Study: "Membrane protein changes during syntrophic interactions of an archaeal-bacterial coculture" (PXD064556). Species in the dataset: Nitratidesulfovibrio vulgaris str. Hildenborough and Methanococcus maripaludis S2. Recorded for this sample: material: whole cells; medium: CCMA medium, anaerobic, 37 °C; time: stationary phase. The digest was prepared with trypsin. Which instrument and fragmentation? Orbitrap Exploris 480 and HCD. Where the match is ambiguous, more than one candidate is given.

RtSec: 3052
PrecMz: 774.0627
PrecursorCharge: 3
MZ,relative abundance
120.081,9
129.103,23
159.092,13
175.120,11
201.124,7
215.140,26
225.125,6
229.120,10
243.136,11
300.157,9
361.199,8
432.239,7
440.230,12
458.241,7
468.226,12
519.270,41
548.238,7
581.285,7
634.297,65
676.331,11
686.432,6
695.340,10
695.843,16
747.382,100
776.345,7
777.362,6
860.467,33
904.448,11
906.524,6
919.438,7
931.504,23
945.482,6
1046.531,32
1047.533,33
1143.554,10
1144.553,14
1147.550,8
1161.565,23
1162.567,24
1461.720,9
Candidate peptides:
1) ELGWKPSFTDIDAIIDSAWR 0.99
Modified residues: none | Elemental formula: C107H158N26O32 | Error: +5.5 ppm | Protein match: UDP-glucose 4-epimerase (galE, Q72CC3) | Residues: 305-324 | Protein's organism: Nitratidesulfovibrio vulgaris | Residues whose order the peaks leave open: E1-L2, W4-F8, I11-D12
Matched peaks: 175.120 y1, 361.199 y2, 432.239 y3, 519.270 y4, 634.297 y5, 747.382 y6, 860.467 y7, 931.504 y8, 243.136 b2, 300.157 b3, 945.482 b8, 1046.531 b9, 1161.565 b10, 581.285 b10++, 695.340 b12++, 225.125 b2-H2O, 468.226 b4-H2O, 1143.554 b10-H2O, 215.140 a2, 201.124 internal DI-CO, 229.120 internal DI, 548.238 internal PSFTD, 120.081 imm(F), 159.092 imm(W), 695.843 b12++ 13C, 1047.533 b9 13C, 1144.553 b10-H2O 13C, 1162.567 b10 13C